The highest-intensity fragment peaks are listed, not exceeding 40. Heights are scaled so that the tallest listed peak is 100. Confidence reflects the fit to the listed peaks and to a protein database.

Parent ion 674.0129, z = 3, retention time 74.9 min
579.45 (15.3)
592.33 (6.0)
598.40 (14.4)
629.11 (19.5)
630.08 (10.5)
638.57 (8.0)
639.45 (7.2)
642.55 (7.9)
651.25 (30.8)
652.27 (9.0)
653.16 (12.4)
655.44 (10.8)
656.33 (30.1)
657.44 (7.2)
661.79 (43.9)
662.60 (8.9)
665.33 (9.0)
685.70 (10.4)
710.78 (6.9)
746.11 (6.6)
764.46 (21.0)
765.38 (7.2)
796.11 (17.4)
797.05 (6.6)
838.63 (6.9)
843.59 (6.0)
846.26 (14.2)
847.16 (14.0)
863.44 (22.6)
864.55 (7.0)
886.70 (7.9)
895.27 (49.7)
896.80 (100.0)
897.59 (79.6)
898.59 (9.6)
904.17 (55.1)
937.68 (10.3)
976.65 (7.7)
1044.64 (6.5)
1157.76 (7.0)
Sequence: NVIDSISDSLIVLDC[Propionamide]NTK - probable
Monoisotopic mass: 2019.0194 Da; Intensity explained: 32%; Precursor neutral mass: 2019.017 Da; Stretches of unproven order: N1-V2, I3-I6, S7-L10, D14-T17
Identified fragments: 579.45 (b(11)++), 629.11 (b(12)++), 642.55 (b(6)), 651.25 (y(5)), 652.27 (y(5) M+1), 685.70 (b(13)++), 764.46 (y(6)), 765.38 (y(6) M+1), 863.44 (y(7)), 864.55 (y(7) M+1), 904.17 (y(16)++), 937.68 (b(17)++), 976.65 (y(8)), 1044.64 (b(10)), 1157.76 (b(11))

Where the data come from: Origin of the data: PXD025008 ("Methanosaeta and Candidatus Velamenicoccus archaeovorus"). Digest: trypsin. Instrument: LTQ Orbitrap Velos (fragmentation by CID). Fragment m/z values are accurate only to about 0.5.